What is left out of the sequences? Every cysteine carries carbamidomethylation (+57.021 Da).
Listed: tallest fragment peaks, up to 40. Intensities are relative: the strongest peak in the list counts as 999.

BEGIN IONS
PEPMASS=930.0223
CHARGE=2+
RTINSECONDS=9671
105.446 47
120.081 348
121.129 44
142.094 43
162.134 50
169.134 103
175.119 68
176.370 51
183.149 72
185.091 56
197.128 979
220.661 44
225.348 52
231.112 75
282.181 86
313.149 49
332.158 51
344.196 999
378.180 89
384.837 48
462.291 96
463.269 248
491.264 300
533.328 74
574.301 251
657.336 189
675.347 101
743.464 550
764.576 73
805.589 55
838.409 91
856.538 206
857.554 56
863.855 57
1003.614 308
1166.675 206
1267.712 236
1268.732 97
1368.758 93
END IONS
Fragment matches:
462.291 y4
533.328 y5
743.464 y7
856.538 y8
1003.614 y9
1166.675 y10
1267.712 y11
1368.758 y12
197.128 b2
344.196 b3
491.264 b4
574.301 b5-H2O
675.347 b6-H2O
838.409 b7-H2O
169.134 a2
463.269 a4
282.181 int PLA
120.081 imm F
Proposed sequence: [Delta:H(2)C(2)]-LGFFTTYFLPLATTLK, probable, 90%
Mods: an acetaldehyde adduct on the N-terminus
Precursor mass error: +1.1 ppm
Explained intensity: 79%
Backbone bonds with an ion: 10 of 15
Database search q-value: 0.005
Protein: RRP12-like protein (Rrp12, Q6P5B0)
Protein positions: 583-598
Organism: Mus musculus
Order not shown by the fragments: L1-G2, P10-L11, T13-K16

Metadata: The sample comes from Mus musculus. Protease for the digest: trypsin. Instrument: Orbitrap Fusion Lumos, HCD.